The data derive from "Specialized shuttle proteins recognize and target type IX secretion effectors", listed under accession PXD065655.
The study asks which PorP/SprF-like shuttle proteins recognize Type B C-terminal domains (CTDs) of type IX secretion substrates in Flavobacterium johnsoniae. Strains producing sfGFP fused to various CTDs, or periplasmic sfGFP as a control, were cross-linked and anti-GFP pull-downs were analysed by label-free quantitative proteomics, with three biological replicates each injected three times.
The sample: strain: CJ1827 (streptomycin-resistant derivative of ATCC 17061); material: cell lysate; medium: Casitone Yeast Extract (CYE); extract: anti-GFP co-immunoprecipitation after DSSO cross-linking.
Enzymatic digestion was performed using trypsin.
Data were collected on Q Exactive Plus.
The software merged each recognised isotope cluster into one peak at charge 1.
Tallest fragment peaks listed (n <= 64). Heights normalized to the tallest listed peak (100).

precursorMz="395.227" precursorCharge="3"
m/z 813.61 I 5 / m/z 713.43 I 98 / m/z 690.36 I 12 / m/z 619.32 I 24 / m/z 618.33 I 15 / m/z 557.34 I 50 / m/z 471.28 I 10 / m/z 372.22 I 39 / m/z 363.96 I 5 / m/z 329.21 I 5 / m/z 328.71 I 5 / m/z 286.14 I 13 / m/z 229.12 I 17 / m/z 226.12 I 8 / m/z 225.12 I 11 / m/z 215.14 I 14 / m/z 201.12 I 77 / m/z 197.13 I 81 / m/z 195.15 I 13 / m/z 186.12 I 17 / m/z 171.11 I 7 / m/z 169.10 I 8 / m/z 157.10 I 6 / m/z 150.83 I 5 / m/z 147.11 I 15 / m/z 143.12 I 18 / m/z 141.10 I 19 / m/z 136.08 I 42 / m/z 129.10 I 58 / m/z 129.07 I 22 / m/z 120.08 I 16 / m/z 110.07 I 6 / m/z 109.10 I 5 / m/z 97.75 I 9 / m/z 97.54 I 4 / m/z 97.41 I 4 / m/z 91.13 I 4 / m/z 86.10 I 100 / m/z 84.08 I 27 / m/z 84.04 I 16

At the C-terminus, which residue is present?
Lysine, i.e. K.

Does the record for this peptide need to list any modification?
The answer is no.

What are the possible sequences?
EIDLGVGKPQK - near certain

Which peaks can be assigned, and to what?
ion	m/z
y1	147.11
y3	372.22
y5	557.34
y6²⁺	328.71
y7	713.43
y9²⁺	471.28
y1-H2O	129.10
b2-H2O	225.12
a2	215.14
int. DLG	286.14
imm. E-H2O	84.04
imm. K-NH3	84.08
imm. L/I	86.10

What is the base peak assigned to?
What appears at m/z 86.10 is imm. L/I, namely the immonium ion of leucine or isoleucine.

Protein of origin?
Uncharacterized protein (Fjoh_3723, A5FDI8), residues 71 to 81.

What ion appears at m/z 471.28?
mz=471.28; ion=y9²⁺; description=the last 9 residues (DLGVGKPQK), charge 2+

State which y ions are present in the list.
y1, y3, y5, y6, y7 and y9.